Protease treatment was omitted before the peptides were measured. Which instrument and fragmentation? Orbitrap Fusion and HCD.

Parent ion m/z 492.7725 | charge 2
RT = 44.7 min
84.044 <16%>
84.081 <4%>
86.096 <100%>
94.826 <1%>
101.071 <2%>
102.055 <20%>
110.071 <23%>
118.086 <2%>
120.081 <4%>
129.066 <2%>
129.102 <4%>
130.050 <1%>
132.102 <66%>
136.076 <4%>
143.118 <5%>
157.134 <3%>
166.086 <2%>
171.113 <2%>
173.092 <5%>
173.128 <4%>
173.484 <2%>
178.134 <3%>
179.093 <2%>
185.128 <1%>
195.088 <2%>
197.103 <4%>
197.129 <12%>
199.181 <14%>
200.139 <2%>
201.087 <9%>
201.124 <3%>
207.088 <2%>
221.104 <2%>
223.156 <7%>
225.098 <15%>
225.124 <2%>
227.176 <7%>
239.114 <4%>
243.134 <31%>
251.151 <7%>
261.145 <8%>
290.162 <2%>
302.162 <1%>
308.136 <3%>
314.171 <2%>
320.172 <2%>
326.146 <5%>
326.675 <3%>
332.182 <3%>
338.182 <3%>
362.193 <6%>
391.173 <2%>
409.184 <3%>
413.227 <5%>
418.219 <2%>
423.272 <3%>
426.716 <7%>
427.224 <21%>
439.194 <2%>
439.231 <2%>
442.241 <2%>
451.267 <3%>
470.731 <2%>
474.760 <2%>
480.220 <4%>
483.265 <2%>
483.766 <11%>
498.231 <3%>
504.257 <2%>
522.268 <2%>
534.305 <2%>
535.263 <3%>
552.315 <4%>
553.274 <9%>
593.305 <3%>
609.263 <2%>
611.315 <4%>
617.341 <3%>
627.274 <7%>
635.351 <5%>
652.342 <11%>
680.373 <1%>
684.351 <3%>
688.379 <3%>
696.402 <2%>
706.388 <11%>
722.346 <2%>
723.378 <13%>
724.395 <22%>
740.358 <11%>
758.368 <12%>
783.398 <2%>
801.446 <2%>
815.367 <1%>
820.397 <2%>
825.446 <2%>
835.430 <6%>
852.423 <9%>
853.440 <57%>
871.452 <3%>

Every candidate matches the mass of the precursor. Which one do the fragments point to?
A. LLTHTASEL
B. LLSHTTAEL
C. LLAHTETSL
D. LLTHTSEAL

LLSHTTAEL, listed as B.

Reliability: firm, 99%
Peak annotations: y1 +L = 132.10, y2 +E = 261.15, y3 +A = 332.18, y7 = 758.37, y8 +L = 871.45, b2 +LL = 227.18, b4 +SH = 451.27, b5 +T = 552.32, b7 +TA = 724.40, b8 +E = 853.44, b8^2 = 427.22, y2-18 = 243.13, y3-18 = 314.17, y7-18 = 740.36, b5-18 = 534.31, b6-18 = 635.35, b7-18 = 706.39, b8-18 = 835.43, b8-18^2 = 418.22, a2 = 199.18, a4 = 423.27, a7 = 696.40, a8 = 825.45, p-18^2 = 483.77, internal TA = 173.09, internal LS-28 = 173.13, internal SH-28 = 197.10, internal AE = 201.09, internal LS = 201.12, internal SH-18 = 207.09, internal HT-18 = 221.10, internal SH = 225.10, internal HT = 239.11, internal SHT-18 = 308.14, internal LSH-18 = 320.17, internal SHT = 326.15, internal LSH = 338.18, internal LSHT = 439.23, immonium E-18 = 84.04, immonium L/I = 86.10, immonium E = 102.06, immonium H = 110.07